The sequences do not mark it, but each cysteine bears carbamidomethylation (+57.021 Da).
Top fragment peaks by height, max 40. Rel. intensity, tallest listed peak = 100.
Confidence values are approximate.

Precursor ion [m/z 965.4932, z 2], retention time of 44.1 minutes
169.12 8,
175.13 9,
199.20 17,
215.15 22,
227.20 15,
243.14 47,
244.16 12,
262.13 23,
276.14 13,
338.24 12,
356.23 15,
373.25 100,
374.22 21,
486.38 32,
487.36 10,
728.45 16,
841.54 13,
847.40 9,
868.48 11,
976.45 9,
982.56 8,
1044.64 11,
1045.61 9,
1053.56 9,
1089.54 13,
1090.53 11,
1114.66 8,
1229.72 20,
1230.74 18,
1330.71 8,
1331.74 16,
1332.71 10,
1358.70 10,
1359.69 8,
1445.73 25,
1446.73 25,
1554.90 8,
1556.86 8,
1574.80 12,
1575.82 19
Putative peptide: ELLEDTDCIIEIIPEK
How sure: 99%
Modified residues: only the fixed ones; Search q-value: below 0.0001; From protein: Pyridoxamine 5'-phosphate oxidase-related FMN-binding (Nmar_0178, A9A1V3); Order taken from the database: E1-L2, E15-K16
Assignments:
169.12 8 = none,
175.13 9 = none,
199.20 17 = none,
215.15 22 = a2,
227.20 15 = none,
243.14 47 = b2,
244.16 12 = none,
262.13 23 = none,
276.14 13 = y2,
338.24 12 = b3-H2O,
356.23 15 = b3,
373.25 100 = y3,
374.22 21 = y3+i,
486.38 32 = y4,
487.36 10 = y4+i,
728.45 16 = y6,
841.54 13 = y7,
847.40 9 = none,
868.48 11 = none,
976.45 9 = b8,
982.56 8 = none,
1044.64 11 = none,
1045.61 9 = none,
1053.56 9 = none,
1089.54 13 = b9,
1090.53 11 = b9+i,
1114.66 8 = y9,
1229.72 20 = y10,
1230.74 18 = y10+i,
1330.71 8 = y11,
1331.74 16 = b11,
1332.71 10 = b11+i,
1358.70 10 = none,
1359.69 8 = none,
1445.73 25 = y12,
1446.73 25 = y12+i,
1554.90 8 = none,
1556.86 8 = y13-H2O,
1574.80 12 = y13,
1575.82 19 = none

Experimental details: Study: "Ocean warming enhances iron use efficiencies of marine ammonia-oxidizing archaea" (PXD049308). The sample derives from Nitrosopumilus maritimus SCM1. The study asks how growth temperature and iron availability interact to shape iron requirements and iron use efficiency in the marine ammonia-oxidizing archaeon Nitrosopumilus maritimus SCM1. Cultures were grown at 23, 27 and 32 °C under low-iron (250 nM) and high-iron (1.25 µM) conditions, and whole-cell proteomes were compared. Mid-exponential cells; proteins extracted by modified bead-beating method, trypsin digested; LC-MS/MS on Dionex nanoLC coupled to Thermo Orbitrap Fusion. Sample conditions: strain: SCM1; material: whole cells; medium: trace metal clean medium with 1 mM ammonia. The proteins had been digested by trypsin. Measured on Orbitrap Fusion. Fragment tolerance: 0.5 m/z.